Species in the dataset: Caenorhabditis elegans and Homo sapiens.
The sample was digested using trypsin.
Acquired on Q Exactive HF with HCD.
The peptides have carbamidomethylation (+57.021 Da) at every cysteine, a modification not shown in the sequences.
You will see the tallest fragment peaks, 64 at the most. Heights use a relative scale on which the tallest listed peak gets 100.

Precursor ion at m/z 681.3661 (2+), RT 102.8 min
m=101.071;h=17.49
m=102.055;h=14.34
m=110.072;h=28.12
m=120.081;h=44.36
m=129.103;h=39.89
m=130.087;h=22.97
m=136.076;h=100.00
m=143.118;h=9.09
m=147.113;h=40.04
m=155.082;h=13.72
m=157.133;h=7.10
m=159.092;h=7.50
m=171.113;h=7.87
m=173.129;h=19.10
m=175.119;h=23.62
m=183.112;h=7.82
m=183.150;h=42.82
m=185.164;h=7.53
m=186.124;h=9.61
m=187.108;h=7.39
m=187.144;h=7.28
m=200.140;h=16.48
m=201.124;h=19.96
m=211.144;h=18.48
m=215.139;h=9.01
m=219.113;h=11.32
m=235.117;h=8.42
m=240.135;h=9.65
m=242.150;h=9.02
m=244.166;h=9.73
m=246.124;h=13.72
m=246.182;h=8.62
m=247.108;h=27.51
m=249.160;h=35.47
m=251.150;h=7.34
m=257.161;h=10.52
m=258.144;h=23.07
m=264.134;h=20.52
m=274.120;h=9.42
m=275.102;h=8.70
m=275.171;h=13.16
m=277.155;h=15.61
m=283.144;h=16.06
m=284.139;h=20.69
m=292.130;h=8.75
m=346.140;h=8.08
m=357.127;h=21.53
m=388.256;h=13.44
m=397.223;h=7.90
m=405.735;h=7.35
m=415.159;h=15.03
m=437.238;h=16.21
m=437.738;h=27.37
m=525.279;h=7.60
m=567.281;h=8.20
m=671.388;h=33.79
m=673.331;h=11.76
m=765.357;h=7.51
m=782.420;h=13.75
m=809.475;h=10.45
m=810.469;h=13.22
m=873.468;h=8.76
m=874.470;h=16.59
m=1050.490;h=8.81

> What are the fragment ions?
a1 101.071, y1-H2O 129.103, y1-NH3 130.087, Imm-Y 136.076, y1 147.113, Imm-W 159.092, y2-H2O 257.161, y2-NH3 258.144, a2 264.134, b2-H2O 274.120, b2-NH3 275.102, y2 275.171, b2 292.130, b3-NH3 346.140, y3 388.256, internal-PWI 397.223, internal-IQPW 525.279, y5 671.388, b6-H2O 673.331, y6-NH3 782.420

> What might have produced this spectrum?
QYASIQPWIQK, 99%

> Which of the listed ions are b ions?
b2.